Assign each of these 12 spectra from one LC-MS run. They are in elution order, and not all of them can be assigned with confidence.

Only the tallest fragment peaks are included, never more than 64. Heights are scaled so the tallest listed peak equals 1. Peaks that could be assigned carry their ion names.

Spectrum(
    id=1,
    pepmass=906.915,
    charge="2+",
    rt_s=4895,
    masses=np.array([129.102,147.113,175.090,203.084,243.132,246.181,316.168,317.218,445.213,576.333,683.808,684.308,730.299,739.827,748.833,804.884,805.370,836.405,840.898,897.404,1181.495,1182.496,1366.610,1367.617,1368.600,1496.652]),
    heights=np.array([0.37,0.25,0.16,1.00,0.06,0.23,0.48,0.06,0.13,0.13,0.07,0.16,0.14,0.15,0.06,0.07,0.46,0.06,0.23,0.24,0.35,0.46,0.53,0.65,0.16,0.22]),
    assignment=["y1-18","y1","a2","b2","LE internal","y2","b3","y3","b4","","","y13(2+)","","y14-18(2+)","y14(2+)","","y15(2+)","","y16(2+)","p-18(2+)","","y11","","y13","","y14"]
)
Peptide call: MALEGKDDNEM(ox)GTSAVK selected as M+1
Confidence: confident, 99%
Modified residues: oxidation on M11
Calculated monoisotopic mass: 1810.8077 Da
Backbone bonds with an ion: 8 of 16
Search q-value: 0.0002
Species: Pseudomonas putida
Neutral mass: 1811.815 Da (M+1 peak)

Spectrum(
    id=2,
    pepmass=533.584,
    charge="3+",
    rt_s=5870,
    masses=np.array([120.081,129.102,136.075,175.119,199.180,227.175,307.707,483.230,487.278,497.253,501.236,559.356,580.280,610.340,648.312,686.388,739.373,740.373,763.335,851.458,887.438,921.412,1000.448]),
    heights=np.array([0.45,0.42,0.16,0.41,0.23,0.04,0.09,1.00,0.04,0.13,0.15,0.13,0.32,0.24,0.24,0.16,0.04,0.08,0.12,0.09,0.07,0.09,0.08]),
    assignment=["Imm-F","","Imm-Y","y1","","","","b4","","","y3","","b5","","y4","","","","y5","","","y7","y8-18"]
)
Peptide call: RPNDPPGTDFYYR selected as M+1
Confidence: confident, 99%
Modified residues: none
Calculated monoisotopic mass: 1596.7321 Da
Backbone bonds with an ion: 7 of 12
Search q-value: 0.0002
Species: Pseudomonas putida
Neutral mass: 1597.730 Da (M+1 peak)

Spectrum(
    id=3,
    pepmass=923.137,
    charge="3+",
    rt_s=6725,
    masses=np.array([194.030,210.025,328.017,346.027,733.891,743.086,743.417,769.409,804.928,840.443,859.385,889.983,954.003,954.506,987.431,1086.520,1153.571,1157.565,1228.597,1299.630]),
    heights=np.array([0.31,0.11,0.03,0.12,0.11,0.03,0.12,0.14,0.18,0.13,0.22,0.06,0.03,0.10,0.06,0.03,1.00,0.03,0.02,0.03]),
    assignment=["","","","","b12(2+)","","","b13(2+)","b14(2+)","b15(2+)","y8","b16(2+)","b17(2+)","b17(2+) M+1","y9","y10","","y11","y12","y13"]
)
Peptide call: LLDRYALVQEHQAAAVQPDAENTGR selected as M+2
Confidence: fairly confident, 90%
Modified residues: none
Calculated monoisotopic mass: 2764.3893 Da
Backbone bonds with an ion: 6 of 24
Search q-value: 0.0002
Species: Pseudomonas putida
Neutral mass: 2766.389 Da (M+2 peak)

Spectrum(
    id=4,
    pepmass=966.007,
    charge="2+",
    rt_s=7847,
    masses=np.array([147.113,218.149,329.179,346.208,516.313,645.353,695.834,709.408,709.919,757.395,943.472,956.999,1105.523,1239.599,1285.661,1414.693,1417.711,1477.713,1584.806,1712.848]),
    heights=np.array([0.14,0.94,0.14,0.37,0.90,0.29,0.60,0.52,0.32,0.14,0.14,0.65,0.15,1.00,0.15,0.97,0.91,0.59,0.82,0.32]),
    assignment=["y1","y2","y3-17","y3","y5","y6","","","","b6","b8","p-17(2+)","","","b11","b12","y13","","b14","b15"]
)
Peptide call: VREQLMGEQTLEGLQAK selected as M+1
Confidence: confident, 99%
Modified residues: none
Calculated monoisotopic mass: 1928.9990 Da
Backbone bonds with an ion: 8 of 16
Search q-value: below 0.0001
Species: Pseudomonas putida
Neutral mass: 1929.999 Da (M+1 peak)

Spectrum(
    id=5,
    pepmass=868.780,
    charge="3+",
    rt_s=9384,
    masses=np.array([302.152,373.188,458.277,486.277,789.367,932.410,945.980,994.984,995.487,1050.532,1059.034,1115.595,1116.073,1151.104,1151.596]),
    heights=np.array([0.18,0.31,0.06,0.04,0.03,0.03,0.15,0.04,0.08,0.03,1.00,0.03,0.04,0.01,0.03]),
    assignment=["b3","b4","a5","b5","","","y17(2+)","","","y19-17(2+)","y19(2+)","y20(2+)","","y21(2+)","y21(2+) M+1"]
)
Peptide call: GLMAIPEPTEDRATQEAAFASLRK selected as M+2
Confidence: tentative, 60%
Neutral mass: 2603.318 Da (M+2 peak)

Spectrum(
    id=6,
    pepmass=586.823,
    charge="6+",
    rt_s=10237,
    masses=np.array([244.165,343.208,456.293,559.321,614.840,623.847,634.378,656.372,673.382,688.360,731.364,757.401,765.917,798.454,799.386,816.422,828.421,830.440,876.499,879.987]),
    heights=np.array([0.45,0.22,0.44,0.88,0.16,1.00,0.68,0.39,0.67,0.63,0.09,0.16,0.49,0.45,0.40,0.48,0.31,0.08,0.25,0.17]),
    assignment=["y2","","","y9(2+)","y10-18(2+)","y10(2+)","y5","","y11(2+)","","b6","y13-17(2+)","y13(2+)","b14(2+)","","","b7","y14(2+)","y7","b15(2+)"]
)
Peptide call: AMC(cam)VLRPLKVVITNYPEGQVEQLELPRHPK selected as M+1
Confidence: fairly confident, 90%
Modified residues: carbamidomethylation on C3
Calculated monoisotopic mass: 3513.8952 Da
Backbone bonds with an ion: 12 of 29
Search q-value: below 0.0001
Species: Pseudomonas putida
Neutral mass: 3514.894 Da (M+1 peak)

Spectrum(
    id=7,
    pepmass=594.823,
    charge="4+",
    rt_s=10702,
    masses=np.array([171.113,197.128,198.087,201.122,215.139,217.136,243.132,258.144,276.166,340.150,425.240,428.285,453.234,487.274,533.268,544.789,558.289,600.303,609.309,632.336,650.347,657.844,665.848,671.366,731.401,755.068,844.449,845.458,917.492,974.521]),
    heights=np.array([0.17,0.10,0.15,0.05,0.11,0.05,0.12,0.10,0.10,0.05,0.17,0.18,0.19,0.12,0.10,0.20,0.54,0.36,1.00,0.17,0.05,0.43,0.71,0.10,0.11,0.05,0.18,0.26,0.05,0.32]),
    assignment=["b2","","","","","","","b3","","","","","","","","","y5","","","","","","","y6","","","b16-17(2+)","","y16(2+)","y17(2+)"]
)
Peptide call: LGSAVNFEDRIGFGLKLPGEQK selected as M+1
Confidence: fairly confident, 90%
Modified residues: none
Calculated monoisotopic mass: 2374.2645 Da
Backbone bonds with an ion: 6 of 21
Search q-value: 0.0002
Species: Pseudomonas putida
Neutral mass: 2375.263 Da (M+1 peak)

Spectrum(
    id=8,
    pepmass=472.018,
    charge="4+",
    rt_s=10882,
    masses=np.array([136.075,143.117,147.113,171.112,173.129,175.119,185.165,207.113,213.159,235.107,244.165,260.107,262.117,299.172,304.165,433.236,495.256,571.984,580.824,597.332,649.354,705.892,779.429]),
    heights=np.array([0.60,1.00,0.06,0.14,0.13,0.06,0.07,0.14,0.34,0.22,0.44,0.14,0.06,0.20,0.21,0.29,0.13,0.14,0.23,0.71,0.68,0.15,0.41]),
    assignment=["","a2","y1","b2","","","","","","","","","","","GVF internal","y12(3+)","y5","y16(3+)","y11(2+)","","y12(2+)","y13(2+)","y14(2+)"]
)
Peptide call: AVGVFLHALRLPDGSGFK selected as M+1
Confidence: fairly confident, 90%
Modified residues: none
Calculated monoisotopic mass: 1883.0418 Da
Backbone bonds with an ion: 7 of 17
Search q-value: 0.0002
Species: Pseudomonas putida
Neutral mass: 1884.043 Da (M+1 peak)

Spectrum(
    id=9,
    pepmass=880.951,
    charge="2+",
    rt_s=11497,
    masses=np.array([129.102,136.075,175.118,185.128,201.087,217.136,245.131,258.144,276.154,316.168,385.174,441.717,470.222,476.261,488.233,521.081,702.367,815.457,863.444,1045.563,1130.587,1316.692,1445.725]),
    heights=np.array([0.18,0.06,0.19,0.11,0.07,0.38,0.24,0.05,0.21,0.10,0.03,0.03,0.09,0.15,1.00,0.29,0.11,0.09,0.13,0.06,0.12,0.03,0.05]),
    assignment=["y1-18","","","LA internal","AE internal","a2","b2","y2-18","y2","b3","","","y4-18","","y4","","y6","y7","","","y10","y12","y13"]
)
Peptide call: MLAESVDSLITIPN(deam)EK
Confidence: confident, 99%
Modified residues: deamidation on N14
Calculated monoisotopic mass: 1759.8914 Da
Backbone bonds with an ion: 8 of 15
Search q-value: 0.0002
Species: Pseudomonas putida
Neutral mass: 1759.887 Da

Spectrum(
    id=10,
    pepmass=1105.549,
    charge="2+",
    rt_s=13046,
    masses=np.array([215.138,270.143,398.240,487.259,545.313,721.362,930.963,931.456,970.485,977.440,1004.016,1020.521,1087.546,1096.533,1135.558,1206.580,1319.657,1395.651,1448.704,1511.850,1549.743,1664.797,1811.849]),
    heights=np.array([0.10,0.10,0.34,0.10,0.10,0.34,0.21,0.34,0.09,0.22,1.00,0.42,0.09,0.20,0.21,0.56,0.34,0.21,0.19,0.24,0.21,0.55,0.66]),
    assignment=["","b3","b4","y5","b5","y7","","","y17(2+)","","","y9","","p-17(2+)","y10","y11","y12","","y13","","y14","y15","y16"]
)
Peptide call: TPAKFDTELADWIAYGASPR selected as M+1
Confidence: confident, 99%
Modified residues: none
Calculated monoisotopic mass: 2208.0851 Da
Backbone bonds with an ion: 11 of 19
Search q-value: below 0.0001
Species: Pseudomonas putida
Neutral mass: 2209.083 Da (M+1 peak)

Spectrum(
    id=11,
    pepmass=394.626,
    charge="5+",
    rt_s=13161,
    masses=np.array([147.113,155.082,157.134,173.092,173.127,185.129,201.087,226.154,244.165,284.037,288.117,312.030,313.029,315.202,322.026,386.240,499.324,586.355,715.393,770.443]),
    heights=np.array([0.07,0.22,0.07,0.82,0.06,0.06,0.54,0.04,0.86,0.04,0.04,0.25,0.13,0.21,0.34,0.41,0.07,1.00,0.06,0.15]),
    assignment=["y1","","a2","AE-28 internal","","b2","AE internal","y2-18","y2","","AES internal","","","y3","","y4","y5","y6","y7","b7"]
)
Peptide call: ALTKDQLIADIAESIAAPK selected as M+1
Confidence: confident, 99%
Modified residues: none
Calculated monoisotopic mass: 1967.0939 Da
Backbone bonds with an ion: 9 of 18
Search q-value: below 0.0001
Species: Pseudomonas putida
Neutral mass: 1968.094 Da (M+1 peak)

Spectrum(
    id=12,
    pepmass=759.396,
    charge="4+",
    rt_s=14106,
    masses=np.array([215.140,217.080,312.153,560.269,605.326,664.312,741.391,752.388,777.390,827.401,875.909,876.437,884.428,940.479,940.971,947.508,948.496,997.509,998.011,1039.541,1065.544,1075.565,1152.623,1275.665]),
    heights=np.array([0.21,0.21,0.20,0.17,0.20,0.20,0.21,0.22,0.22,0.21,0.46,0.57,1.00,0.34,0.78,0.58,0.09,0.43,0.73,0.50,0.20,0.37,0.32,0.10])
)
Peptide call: no confident match
Neutral mass: 3033.555 Da

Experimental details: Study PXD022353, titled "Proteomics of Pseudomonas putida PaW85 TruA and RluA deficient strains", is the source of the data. Sample: Pseudomonas putida KT2440. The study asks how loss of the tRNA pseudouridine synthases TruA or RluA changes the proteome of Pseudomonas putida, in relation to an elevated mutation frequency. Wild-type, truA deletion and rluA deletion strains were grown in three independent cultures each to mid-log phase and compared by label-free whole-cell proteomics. Sample details: strain: PaW85 (KT2440 isogenic); material: whole cells; genotype: rluA deletion; medium: M9 glucose + casamino acids; time: mid-log phase. Digestion of the proteins employed trypsin. For these measurements the instrument was LTQ Orbitrap XL.